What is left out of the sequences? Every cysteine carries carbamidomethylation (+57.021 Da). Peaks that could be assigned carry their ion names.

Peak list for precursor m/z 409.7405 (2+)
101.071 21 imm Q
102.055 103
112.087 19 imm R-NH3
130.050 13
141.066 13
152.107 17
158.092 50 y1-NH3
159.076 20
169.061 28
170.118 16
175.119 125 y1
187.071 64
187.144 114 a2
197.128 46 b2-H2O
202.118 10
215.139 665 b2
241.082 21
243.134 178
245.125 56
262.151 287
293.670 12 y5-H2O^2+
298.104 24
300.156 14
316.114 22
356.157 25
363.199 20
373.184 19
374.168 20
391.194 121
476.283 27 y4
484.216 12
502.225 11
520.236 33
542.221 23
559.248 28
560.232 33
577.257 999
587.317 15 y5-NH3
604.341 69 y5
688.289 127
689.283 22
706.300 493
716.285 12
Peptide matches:
1. TIQSLTR (0.35)
2. TLQLSTR (0.25)
Another sequence also explains some of the peaks.

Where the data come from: Material from Xenopus laevis was analysed. Conditions of this sample: material: egg extract replicating chromatin; fraction: band 04. The protease here was trypsin. Analysis was carried out on Orbitrap Fusion Lumos.